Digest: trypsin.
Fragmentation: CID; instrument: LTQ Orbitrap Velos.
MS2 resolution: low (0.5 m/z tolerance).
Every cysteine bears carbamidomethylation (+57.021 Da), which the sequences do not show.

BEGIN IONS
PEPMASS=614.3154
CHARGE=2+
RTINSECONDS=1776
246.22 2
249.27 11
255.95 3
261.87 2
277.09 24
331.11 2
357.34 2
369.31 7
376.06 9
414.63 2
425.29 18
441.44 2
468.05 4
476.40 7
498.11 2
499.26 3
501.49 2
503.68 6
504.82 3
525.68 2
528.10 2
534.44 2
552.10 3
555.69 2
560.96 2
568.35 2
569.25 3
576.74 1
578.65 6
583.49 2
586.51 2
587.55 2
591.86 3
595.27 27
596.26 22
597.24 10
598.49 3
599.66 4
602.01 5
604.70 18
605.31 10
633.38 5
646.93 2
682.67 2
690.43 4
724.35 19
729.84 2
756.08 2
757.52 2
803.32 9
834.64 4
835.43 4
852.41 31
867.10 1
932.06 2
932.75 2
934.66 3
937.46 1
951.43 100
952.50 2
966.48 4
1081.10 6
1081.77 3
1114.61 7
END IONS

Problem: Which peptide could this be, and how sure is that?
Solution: IYVQEGIYDK
Match probability: 99%

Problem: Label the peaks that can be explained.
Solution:
y3 425.29
y5 595.27
y6 724.35
y7 852.41
y8 951.43
y9 1114.61
b2 277.09
b3 376.06
b5 633.38
b6 690.43
b7 803.32
b8 966.48
a2 249.27
prec-H2O²⁺ 605.31
y8 iso1 952.50

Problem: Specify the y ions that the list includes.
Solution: y3, y5, y6, y7, y8 and y9.

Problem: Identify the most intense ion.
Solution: m/z 951.43, ion y8, the last 8 residues (VQEGIYDK), charge 1+.